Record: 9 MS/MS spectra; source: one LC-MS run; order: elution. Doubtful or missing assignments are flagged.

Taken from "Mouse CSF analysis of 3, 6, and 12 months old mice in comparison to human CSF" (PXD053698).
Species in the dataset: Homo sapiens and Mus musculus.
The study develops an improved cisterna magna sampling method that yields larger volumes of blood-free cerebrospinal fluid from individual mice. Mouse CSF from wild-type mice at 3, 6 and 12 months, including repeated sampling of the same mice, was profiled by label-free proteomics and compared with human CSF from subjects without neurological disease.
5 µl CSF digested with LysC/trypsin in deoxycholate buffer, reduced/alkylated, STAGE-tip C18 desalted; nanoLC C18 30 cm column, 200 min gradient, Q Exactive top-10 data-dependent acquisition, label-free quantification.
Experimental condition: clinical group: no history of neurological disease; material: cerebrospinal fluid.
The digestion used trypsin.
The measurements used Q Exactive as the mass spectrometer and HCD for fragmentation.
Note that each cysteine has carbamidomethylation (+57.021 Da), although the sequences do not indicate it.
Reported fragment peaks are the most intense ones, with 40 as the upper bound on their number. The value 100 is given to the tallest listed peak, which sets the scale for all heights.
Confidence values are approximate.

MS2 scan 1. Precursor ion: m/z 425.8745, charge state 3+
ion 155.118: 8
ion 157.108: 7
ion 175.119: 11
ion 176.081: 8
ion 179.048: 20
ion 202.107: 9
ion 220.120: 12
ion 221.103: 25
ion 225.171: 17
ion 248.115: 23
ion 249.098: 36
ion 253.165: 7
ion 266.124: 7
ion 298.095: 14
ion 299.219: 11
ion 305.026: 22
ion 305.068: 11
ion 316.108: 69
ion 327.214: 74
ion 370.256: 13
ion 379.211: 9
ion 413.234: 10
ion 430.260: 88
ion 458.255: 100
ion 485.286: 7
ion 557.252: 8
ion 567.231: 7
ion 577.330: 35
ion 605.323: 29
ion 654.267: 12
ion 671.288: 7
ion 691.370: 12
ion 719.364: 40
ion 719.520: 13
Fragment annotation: 179.048 = y1, 316.108 = y2, 557.252 = y4, 671.288 = y5, 327.214 = b3, 458.255 = b4, 605.323 = b5, 719.364 = b6, 298.095 = y2-H2O, 654.267 = y5-NH3, 253.165 = b2-NH3, 299.219 = a3, 430.260 = a4, 577.330 = a5, 691.370 = a6, 266.124 = int(QH), 379.211 = int(IQH)
Peptide call: RLGMFNIQHC (confidence 0.99)
Cleavages seen: 6 of 9
Precursor neutral mass: 1274.602 Da

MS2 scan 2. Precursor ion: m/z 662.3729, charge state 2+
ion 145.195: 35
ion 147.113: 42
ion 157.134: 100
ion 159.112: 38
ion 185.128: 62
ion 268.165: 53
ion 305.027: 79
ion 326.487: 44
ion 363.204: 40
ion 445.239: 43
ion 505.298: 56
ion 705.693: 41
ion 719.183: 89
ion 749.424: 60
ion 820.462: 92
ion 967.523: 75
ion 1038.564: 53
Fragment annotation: 147.113 = y1, 505.298 = y5, 749.424 = y7, 820.462 = y8, 967.523 = y9, 1038.564 = y10, 185.128 = b2, 268.165 = b3-H2O, 157.134 = a2
Peptide call: IATAFAMLSLGTK (confidence 0.99)
Cleavages seen: 7 of 12
Precursor neutral mass: 1322.731 Da

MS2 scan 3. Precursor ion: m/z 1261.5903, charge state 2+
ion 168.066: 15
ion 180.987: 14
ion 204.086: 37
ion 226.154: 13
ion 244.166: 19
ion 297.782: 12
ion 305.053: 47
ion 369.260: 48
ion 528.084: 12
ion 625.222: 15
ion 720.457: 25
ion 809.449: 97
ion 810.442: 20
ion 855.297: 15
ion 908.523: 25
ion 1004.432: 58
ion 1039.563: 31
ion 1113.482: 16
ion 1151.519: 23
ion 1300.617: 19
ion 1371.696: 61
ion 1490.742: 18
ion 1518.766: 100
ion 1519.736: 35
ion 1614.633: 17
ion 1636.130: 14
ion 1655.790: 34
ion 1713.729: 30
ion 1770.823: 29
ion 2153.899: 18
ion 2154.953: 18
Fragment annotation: 1004.432 = y8, 1151.519 = y9, 1614.633 = y13, 1713.729 = y14, 2153.899 = y18, 369.260 = b3, 809.449 = b7, 908.523 = b8, 1039.563 = b9, 1300.617 = b11, 1371.696 = b12, 1518.766 = b13, 1655.790 = b14, 1770.823 = b15, 1113.482 = b19-H2O^2+, 1490.742 = a13
Peptide call: LVRPEVDVMCTAFHDNEETFL (confidence 0.90)
Cleavages seen: 9 of 20
Precursor neutral mass: 2521.166 Da

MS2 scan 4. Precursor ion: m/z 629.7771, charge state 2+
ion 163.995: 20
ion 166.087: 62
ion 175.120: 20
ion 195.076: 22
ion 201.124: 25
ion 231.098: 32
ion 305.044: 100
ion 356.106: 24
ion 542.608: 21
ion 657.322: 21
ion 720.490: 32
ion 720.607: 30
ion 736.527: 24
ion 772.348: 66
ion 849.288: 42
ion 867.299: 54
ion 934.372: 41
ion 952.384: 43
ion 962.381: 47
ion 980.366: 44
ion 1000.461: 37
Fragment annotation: 166.087 = y1, 657.322 = y5, 772.348 = y6, 1000.461 = y8, 867.299 = b7, 356.106 = b3-H2O, 849.288 = b7-H2O, 962.381 = b8-H2O, 231.098 = a2
Peptide call: EEDIDENLLF, carrying a sodium ion in place of a proton (+21.982 Da) at an undetermined site (confidence 0.90)
Precursor neutral mass: 1257.540 Da

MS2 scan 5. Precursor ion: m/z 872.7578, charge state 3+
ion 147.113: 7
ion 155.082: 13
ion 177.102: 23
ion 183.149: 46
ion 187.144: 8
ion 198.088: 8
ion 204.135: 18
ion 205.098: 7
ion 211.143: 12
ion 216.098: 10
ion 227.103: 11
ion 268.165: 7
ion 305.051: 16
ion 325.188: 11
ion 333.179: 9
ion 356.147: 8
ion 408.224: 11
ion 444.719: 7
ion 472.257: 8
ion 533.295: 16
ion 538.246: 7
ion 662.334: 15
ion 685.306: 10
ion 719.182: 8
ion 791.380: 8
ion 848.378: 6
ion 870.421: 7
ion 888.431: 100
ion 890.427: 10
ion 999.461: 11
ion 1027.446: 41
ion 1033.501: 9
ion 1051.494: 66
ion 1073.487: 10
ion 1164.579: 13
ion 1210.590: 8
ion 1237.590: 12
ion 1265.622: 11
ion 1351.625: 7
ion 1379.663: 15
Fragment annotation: 147.113 = y1, 204.135 = y2, 333.179 = y3, 533.295 = y5, 662.334 = y6, 791.380 = y7, 888.431 = y8, 444.719 = y8^2+, 1051.494 = y9, 1164.579 = y10, 1265.622 = y11, 1379.663 = y12, 999.461 = y17^2+, 205.098 = b2, 472.257 = b5, 1027.446 = b9, 1237.590 = b11, 1351.625 = b12, 870.421 = y8-H2O, 1033.501 = y9-H2O, 177.102 = a2, 155.082 = int(GP), 183.149 = int(PI-CO), 198.088 = int(NT-H2O), 211.143 = int(PI), 216.098 = int(NT), 227.103 = int(PE), 268.165 = int(GPI), 325.188 = int(PIN), 356.147 = int(PEE), 685.306 = int(PEESLE)
Peptide call: GFGPIFEEQPINTIYPEESLEGK, carrying a sodium ion in place of a proton (+21.982 Da) at an undetermined site (confidence 0.90)
Precursor neutral mass: 2615.252 Da

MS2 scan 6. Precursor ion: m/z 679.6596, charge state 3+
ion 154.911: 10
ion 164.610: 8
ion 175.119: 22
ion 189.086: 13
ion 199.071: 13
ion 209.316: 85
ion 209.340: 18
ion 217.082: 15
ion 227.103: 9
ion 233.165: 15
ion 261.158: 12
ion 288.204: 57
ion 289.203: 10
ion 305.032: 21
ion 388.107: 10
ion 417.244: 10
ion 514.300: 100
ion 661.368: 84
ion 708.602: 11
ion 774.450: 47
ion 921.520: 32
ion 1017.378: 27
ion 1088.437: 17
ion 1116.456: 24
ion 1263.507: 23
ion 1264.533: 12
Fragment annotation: 175.119 = y1, 288.204 = y2, 417.244 = y3, 514.300 = y4, 661.368 = y5, 774.450 = y6, 921.520 = y7, 1017.378 = b10, 1116.456 = b11, 1263.507 = b12, 189.086 = int(ES-CO), 199.071 = int(ES-H2O), 217.082 = int(ES), 227.103 = int(PE), 233.165 = int(FL-CO), 261.158 = int(FL)
Peptide call: AASEFESSEGVFLFPELR and a sodium ion in place of a proton (+21.982 Da), position not fixed by the fragments (confidence 0.40); or something unlisted (confidence 0.60)
Precursor neutral mass: 2035.957 Da

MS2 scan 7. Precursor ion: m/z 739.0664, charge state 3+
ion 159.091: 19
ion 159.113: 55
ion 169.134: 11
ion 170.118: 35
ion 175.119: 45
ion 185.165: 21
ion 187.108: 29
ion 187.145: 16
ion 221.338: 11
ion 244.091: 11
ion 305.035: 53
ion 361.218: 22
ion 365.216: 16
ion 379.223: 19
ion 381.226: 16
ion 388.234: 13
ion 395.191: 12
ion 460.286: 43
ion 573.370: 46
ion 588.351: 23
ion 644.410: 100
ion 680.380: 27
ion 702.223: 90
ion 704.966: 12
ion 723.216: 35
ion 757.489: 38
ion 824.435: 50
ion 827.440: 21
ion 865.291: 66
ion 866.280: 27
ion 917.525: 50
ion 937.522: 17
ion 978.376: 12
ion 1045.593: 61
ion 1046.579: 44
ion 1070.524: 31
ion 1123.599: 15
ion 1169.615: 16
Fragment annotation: 175.119 = y1, 361.218 = y3, 460.286 = y4, 573.370 = y5, 644.410 = y6, 757.489 = y7, 917.525 = y8, 1045.593 = y10, 680.380 = b6, 827.440 = b7, 1070.524 = b9, 1169.615 = b10, 159.113 = int(VS-CO), 187.108 = int(VS), 244.091 = int(QD)
Peptide call: KGFYLAFQDVGACIALVSVR at M+1 (confidence 0.99)
Cleavages seen: 11 of 19
Precursor neutral mass: 2214.177 Da (M+1 peak)

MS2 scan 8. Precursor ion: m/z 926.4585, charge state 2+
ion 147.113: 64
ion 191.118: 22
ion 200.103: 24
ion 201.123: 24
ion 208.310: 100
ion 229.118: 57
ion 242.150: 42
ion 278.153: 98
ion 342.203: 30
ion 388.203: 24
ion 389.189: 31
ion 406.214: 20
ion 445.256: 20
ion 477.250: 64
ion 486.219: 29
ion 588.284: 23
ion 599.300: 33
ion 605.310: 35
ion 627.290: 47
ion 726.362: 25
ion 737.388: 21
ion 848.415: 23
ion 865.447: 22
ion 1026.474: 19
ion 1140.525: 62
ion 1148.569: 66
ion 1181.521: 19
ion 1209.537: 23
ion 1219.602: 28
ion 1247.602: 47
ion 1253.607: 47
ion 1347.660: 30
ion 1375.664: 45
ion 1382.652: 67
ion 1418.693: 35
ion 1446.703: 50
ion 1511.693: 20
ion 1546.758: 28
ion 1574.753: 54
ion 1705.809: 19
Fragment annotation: -
Peptide call: unassigned
Precursor neutral mass: 1850.902 Da

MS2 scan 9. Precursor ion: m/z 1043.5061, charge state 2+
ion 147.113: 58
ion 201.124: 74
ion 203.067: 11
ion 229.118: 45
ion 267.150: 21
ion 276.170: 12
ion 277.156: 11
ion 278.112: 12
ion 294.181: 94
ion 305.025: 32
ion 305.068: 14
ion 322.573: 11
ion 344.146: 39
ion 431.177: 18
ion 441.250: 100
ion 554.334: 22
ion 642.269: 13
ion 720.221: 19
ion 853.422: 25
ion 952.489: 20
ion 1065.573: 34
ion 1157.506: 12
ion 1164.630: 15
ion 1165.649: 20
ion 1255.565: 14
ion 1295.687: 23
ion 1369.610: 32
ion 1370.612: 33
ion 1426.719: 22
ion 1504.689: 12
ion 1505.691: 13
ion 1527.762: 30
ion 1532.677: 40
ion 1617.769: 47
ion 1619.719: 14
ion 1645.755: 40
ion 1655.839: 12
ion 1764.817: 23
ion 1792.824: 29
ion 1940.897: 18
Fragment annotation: -
Peptide call: unidentified
Precursor neutral mass: 2084.998 Da